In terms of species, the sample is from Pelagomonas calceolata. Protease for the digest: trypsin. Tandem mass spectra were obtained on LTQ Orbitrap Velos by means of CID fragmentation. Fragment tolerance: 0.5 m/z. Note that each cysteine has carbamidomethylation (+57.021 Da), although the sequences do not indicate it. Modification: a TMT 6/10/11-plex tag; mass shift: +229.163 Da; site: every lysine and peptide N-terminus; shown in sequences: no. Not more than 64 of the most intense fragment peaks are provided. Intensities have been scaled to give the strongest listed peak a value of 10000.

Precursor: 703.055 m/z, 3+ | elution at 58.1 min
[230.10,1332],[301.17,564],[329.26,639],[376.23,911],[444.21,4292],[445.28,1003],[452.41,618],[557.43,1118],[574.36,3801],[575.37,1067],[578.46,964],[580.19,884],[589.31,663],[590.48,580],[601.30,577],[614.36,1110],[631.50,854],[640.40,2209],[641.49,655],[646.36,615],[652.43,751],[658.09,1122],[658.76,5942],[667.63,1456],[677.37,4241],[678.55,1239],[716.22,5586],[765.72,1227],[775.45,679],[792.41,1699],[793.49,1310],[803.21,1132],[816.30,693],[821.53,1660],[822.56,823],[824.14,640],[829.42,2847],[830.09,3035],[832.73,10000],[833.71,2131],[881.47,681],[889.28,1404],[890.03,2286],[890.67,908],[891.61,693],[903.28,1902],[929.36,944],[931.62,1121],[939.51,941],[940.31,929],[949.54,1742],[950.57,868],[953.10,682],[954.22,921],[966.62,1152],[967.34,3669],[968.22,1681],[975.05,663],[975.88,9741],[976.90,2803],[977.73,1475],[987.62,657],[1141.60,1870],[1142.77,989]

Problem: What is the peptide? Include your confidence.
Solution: VDLTYQPLRDVQFQR
Reliability: 99%

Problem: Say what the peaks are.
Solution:
578.46	y4
677.37	y5
792.41	y6
832.73	y13 2+
890.03	y14 2+
329.26	b1
444.21	b2
557.43	b3
821.53	b5
949.54	b6
658.76	b9 2+
716.22	b10 2+
765.72	b11 2+
829.42	b12 2+
903.28	b13 2+
967.34	b14 2+
775.45	y6-NH3
640.40	b4-H2O
301.17	a1
580.19	y9 2+ or b8 2+
1141.60	y9-NH3 or b8-H2O
445.28	b2 iso1
641.49	b4-H2O iso1
678.55	y5 iso1
822.56	b5 iso1
950.57	b6 iso1

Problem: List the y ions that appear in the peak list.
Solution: y4, y5, y6, y13 and y14.

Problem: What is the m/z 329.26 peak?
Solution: m/z: 329.26 | Ion: b1 | Description: the first residue (V), charge 1+